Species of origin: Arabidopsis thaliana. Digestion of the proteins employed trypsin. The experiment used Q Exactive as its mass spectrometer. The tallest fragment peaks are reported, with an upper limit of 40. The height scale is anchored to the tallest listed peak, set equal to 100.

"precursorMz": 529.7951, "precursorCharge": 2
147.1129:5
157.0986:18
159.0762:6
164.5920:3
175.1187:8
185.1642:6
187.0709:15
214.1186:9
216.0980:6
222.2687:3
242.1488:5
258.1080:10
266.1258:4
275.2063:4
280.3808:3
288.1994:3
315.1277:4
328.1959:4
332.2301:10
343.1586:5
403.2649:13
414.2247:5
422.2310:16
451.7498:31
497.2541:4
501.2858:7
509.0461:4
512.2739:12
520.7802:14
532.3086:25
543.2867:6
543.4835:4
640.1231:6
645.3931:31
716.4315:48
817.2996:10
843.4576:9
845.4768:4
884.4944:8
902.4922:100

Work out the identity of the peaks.
147.1129 = y(1); 275.2063 = y(2); 332.2301 = y(3); 403.2649 = y(4); 532.3086 = y(5); 645.3931 = y(6); 716.4315 = y(7); 845.4768 = y(8); 902.4922 = y(9); 451.7498 = y(9)(2+); 501.2858 = y(10)(2+); 157.0986 = b(2); 214.1186 = b(3); 343.1586 = b(4); 884.4944 = y(9)-H2O; 159.0762 = internal GE-CO; 187.0709 = internal GE; 258.1080 = internal GEA

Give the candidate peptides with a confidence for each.
GVGEAIEAGKK
Confidence: 0.99

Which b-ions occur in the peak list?
b2, b3 and b4.

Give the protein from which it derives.
2,3-bisphosphoglycerate-dependent phosphoglycerate mutase 2 (gpmA2, F4I8M8), residues 109 to 119.